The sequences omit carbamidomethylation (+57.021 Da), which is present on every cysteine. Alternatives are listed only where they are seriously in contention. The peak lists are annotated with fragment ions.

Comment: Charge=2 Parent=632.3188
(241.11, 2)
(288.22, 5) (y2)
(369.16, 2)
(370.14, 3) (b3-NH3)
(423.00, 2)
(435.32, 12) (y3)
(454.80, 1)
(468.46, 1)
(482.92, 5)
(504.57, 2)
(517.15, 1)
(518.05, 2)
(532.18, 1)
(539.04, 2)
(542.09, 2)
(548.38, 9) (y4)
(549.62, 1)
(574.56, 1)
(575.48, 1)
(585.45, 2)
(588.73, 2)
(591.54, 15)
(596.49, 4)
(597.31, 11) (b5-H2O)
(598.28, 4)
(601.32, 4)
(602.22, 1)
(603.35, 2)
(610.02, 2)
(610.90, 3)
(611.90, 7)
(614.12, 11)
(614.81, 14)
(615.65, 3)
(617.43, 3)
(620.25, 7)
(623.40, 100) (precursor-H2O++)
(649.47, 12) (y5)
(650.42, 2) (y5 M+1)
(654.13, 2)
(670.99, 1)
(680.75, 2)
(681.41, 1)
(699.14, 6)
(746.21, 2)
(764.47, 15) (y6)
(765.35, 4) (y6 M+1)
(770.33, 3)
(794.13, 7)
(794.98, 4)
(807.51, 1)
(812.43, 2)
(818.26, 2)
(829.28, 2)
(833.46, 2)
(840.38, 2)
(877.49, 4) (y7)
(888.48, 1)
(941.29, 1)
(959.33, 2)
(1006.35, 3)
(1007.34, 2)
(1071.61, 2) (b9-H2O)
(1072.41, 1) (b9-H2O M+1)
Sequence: QEELDTLM[Oxidation]LR (99%)
Mods: oxidation on M8
Error: +4.3 ppm
Cleavages seen: 6 of 9
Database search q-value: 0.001
From protein: phosphopyruvate hydratase (Tb10.70.4740, Q38BV6)
Measured neutral mass: 1262.623 Da
Order not shown by the fragments: Q1-E3, L9-R10

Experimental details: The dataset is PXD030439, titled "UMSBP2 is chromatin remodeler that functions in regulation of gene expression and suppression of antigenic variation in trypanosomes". Sample origin: Trypanosoma brucei. Experimental condition: material: cell lysate; treatment: affinity pull-down with TbUMSBP2 bait; extract: high-salt eluate, SDS-PAGE gel band, tryptic digest. The protein sample was treated with trypsin for digestion. Acquisition details: instrument LTQ Orbitrap, fragmentation CID. MS2 resolution: low (0.5 m/z tolerance).